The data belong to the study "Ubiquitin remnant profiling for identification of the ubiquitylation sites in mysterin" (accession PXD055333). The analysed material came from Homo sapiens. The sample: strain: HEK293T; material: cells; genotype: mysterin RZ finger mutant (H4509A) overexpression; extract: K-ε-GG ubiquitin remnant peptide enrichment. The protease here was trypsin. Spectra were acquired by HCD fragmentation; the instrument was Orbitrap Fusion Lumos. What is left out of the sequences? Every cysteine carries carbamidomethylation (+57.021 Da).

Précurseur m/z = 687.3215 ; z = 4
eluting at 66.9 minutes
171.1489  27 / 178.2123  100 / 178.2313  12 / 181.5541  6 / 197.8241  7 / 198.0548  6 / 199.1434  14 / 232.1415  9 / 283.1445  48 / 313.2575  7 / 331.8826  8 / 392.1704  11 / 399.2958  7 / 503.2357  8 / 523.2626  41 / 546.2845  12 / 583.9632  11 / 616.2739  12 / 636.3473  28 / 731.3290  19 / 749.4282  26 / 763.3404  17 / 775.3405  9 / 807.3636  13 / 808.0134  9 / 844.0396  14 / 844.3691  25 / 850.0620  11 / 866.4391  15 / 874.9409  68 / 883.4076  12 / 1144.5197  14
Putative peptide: VVQDLSGEHMGAVWTMK(+114.04)FSHCGR (high, 90%)
Monoisotopic mass: 2745.2574 Da; Intensity explained: 25%; Bond coverage: 8 of 22; From protein: WD repeat-containing protein 44 (WDR44, Q5JSH3); Species: Homo sapiens; Observed mass: 2745.257 Da
Fragment ions:
171.1489  27 <a2> / 178.2123  100 <unknown> / 178.2313  12 <unknown> / 181.5541  6 <unknown> / 197.8241  7 <unknown> / 198.0548  6 <unknown> / 199.1434  14 <b2> / 232.1415  9 <y2> / 283.1445  48 <unknown> / 313.2575  7 <unknown> / 331.8826  8 <unknown> / 392.1704  11 <y3> / 399.2958  7 <unknown> / 503.2357  8 <y7(2+)> / 523.2626  41 <unknown> / 546.2845  12 <unknown> / 583.9632  11 <unknown> / 616.2739  12 <y5> / 636.3473  28 <unknown> / 731.3290  19 <y18(3+)> / 749.4282  26 <unknown> / 763.3404  17 <y6> / 775.3405  9 <unknown> / 807.3636  13 <y20(3+)> / 808.0134  9 <unknown> / 844.0396  14 <unknown> / 844.3691  25 <unknown> / 850.0620  11 <y21(3+)> / 866.4391  15 <unknown> / 874.9409  68 <unknown> / 883.4076  12 <unknown> / 1144.5197  14 <y19-NH3(2+)>